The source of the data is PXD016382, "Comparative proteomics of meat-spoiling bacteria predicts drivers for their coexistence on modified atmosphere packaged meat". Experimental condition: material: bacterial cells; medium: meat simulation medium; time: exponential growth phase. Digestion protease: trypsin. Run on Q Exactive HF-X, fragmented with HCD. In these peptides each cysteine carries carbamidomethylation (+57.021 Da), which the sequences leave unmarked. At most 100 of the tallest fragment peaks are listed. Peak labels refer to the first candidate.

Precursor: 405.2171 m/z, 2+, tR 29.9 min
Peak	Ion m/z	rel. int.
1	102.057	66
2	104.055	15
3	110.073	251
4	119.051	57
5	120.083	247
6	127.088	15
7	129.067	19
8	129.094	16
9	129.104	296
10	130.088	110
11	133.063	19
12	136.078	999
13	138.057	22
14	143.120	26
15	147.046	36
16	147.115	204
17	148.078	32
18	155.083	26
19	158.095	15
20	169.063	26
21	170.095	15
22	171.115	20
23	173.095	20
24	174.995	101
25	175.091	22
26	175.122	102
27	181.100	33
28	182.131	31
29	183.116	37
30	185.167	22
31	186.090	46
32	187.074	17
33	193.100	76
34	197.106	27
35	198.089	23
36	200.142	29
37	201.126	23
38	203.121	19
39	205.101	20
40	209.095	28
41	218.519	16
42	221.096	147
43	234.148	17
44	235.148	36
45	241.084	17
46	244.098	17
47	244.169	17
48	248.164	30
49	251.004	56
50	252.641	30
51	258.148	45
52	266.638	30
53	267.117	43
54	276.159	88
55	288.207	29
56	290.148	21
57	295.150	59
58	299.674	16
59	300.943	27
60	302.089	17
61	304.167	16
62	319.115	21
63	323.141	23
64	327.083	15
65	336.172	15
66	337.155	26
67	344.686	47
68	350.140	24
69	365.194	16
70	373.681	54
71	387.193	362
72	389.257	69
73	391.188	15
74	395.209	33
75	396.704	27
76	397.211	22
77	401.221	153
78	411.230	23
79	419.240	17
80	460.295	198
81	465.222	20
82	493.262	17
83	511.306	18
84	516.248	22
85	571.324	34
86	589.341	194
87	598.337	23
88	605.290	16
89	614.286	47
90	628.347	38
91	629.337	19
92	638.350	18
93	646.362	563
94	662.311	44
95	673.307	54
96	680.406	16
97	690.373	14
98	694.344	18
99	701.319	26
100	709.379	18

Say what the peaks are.
  175.122 y1 +R
  288.207 y2 +L
  389.257 y3 +T
  460.295 y4 +A
  589.341 y5 +E
  646.362 y6 +G
  221.096 b2 +YG
  350.140 b3 +E
  158.095 y1-NH3
  571.324 y5-H2O
  628.347 y6-H2O
  629.337 y6-NH3
  193.100 a2
  396.704 precursor-NH3++
  102.057 imm(E)
  136.078 imm(Y)

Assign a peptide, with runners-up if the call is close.
#1 YGEATLR (confidence 99%)

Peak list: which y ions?
y1, y2, y3, y4, y5 and y6.

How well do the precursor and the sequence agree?
The theoretical m/z is 405.2112, which gives an error of +14.5 ppm.